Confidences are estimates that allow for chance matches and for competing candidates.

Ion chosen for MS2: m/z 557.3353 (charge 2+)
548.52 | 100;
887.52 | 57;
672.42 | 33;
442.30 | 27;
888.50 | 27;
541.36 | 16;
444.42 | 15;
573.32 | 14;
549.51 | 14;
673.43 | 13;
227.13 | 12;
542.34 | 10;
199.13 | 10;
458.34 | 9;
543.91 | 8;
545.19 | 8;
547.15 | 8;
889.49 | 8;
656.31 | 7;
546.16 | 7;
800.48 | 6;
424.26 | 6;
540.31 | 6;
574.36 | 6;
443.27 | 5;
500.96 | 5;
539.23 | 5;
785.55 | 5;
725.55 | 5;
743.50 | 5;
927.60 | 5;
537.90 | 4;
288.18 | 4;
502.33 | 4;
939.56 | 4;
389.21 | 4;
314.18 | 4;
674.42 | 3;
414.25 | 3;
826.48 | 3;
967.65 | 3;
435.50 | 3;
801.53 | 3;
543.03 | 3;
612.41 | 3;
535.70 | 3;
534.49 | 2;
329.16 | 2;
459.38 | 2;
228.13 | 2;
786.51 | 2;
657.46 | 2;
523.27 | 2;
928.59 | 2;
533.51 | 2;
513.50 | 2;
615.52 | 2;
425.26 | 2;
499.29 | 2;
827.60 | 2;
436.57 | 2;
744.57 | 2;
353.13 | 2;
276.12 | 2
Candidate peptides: {"LLSGAVDGLLR": "99%"}
PTMs: none | Precursor mass error: +0.6 ppm | Explained intensity: 75% | Bond coverage: 9 of 10 | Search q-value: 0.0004 | Source protein: 6,7-dimethyl-8-ribityllumazine synthase (ribH, Q8E657) | Location: 30-40 | Protein's organism: Streptococcus agalactiae | Observed mass: 1112.656 Da | Order not shown by the fragments: G8-L9
Annotated peaks: 199.13: a2, 227.13: b2, 288.18: y2, 314.18: b3, 414.25: a5, 424.26: b5-H2O, 442.30: b5, 443.27: b5+i, 444.42: y9(2+), 458.34: y4, 459.38: y4+i, 500.96: y10(2+), 523.27: b6-H2O, 541.36: b6, 548.52: precursor-H2O(2+), 573.32: y5, 574.36: y5+i, 656.31: b7, 657.46: b7+i, 672.42: y6, 673.43: y6+i, 725.55: y7-H2O, 743.50: y7, 744.57: y7+i, 800.48: y8, 801.53: y8+i, 826.48: b9, 827.60: b9+i, 887.52: y9, 888.50: y9+i, 939.56: b10

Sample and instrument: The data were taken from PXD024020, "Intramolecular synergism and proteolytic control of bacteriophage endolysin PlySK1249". Species listed for the study: Streptococcus agalactiae FSL S3-026 and Streptococcus dysgalactiae subsp. equisimilis SK1249. Cleavage enzyme: trypsin. Low-resolution MS/MS; allow 0.5 m/z on fragment masses.